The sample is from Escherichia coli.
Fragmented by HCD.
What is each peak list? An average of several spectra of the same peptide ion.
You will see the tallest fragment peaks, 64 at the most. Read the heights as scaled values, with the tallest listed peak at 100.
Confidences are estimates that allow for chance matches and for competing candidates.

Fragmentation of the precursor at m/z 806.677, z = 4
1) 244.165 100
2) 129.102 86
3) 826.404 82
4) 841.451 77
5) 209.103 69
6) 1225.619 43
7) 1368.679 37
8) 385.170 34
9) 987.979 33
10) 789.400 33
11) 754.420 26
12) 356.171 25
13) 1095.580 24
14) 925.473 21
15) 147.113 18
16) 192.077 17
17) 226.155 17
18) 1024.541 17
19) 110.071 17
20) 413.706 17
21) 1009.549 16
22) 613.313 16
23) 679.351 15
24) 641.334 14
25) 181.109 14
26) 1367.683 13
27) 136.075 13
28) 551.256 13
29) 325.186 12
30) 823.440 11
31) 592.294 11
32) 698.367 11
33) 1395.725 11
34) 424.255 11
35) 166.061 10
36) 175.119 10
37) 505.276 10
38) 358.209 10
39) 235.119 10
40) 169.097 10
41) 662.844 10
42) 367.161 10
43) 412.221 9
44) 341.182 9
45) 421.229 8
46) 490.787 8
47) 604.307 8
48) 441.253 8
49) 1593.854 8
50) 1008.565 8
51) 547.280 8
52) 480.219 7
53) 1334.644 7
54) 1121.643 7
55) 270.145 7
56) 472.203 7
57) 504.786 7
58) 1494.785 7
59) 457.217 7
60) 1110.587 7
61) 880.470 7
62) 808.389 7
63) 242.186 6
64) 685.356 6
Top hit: AHFTKPNIVIKPNAN(+0.98)SRPTGDTTGYLANPK, fair or AHFTKPNIVIKPN(+0.98)ANSRPTGDTTGYLANPK, speculative
Ion assignments (top candidate): 110.071 = immonium H, 129.102 = y1-H2O, 136.075 = immonium Y, 147.113 = y1, 181.109 = a2, 209.103 = b2, 226.155 = y2-H2O, 244.165 = y2, 325.186 = PNI internal, 341.182 = y3-NH3, 356.171 = b3, 358.209 = y3, 412.221 = y4-NH3, 424.255 = PNIV internal, 457.217 = b4, 472.203 = PTGDT internal, 504.786 = b9^2+, 789.400 = y15^2+, 880.470 = y25^3+, 987.979 = y19^2+, 1008.565 = b9, 1121.643 = b10, 1334.644 = y13